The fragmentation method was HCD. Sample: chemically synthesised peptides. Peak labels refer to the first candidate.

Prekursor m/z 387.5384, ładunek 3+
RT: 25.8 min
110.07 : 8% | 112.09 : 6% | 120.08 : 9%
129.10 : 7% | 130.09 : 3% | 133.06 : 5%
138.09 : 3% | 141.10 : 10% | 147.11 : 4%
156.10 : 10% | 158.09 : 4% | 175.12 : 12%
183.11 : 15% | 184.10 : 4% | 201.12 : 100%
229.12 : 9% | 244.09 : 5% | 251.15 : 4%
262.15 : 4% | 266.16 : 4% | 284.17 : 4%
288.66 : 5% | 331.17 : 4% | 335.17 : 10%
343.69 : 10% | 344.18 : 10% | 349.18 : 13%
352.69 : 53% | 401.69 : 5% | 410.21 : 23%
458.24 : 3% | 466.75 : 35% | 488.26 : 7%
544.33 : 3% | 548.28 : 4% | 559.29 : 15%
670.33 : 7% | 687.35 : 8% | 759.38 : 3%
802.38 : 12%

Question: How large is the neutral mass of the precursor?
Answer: 1159.593 Da. Working: subtract the proton mass 1.00728 from the m/z, then multiply by 3.

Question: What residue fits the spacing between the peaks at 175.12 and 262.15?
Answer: The gap is 87.03, which matches serine (S), residue mass 87.03.

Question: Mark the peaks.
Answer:
y(1)+	175.12
y(2)+	262.15
y(3)+	349.18
y(5)++	288.66
y(6)++	352.69
y(7)++	410.21
y(8)++	466.75
b(2)+	229.12
y(1)-NH3+	158.09
y(3)-H2O+	331.17
y(4)-NH3+	488.26
y(5)-NH3+	559.29
y(6)-NH3+	687.35
y(6)-H2O++	343.69
y(6)-NH3++	344.18
y(7)-NH3+	802.38
y(7)-NH3++	401.69
a(2)+	201.12
int. DQ	244.09
R-NH3 immonium	112.09

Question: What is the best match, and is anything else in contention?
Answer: DLLDQARSSR
Conf.: 0.99

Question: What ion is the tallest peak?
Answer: Ion a(2)+ is the peak at m/z 201.12: the first 2 residues (DL), charge 1+, minus CO.

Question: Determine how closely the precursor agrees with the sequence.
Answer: Referenced to the computed m/z of 387.5388, the error is -1.0 ppm.

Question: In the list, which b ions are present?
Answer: b2.

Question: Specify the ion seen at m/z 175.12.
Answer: For m/z 175.12, the assignment is y(1)+: the last residue (R), charge 1+.